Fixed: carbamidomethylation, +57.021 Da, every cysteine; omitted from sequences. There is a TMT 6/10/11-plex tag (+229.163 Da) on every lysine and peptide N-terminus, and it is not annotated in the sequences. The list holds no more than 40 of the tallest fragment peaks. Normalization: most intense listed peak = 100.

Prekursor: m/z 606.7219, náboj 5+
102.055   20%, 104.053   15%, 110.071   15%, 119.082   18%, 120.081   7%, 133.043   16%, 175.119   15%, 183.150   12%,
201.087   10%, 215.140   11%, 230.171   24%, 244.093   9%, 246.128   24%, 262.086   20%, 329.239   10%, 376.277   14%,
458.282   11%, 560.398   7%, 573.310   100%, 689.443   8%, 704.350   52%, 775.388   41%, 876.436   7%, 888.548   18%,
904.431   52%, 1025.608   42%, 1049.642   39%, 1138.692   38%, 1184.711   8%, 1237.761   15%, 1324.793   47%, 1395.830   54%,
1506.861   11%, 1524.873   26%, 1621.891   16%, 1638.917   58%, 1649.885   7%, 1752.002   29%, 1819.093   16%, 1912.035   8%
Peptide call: VEDMAELTCLNEASVLHNLKER [confident]
Formula: C123[13C]8H219N33[15N]2O42S2
Calculated mass: 3028.5727 Da
Share of listed intensity explained: 83%
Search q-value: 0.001
Protein match: Myosin-9 (MYH9, P35579)
Position in protein: 83-104
Organism: Homo sapiens
Order taken from the database: L7-T8, N18-E21
Peak identities:
m/z 102.055: Imm-E
m/z 104.053: Imm-M
m/z 110.071: Imm-H
m/z 133.043: Imm-C(cam)
m/z 175.119: y_1
m/z 201.087: internal AE
m/z 215.140: internal LT
m/z 230.171: tag ion
m/z 244.093: internal NE
m/z 262.086: internal TC
m/z 329.239: b_1
m/z 458.282: b_2
m/z 573.310: b_3
m/z 704.350: b_4
m/z 775.388: b_5
m/z 876.436: a_6
m/z 888.548: y_5
m/z 904.431: b_6
m/z 1025.608: y_6
m/z 1138.692: y_7
m/z 1237.761: y_8
m/z 1324.793: y_9
m/z 1395.830: y_10
m/z 1506.861: y_11-H2O
m/z 1524.873: y_11
m/z 1621.891: y_12-NH3
m/z 1638.917: y_12
m/z 1752.002: y_13
m/z 1912.035: y_14

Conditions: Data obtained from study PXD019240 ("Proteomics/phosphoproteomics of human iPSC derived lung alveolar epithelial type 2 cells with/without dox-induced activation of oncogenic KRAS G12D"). The sample under study is from Homo sapiens. Sample conditions: strain: iPSC line with NKX2-1 GFP and SFTPC tdTomato reporters; material: iPSC-derived alveolar epithelial type 2 cells; genotype: doxycycline-inducible KRAS G12D in AAVS1; extract: whole proteome; tmt mix: doxycycline vs vehicle. Proteins were proteolysed with trypsin. These spectra were measured on Q Exactive HF-X. Processing: isotope clusters collapsed and converted to charge 1; other peaks left as measured.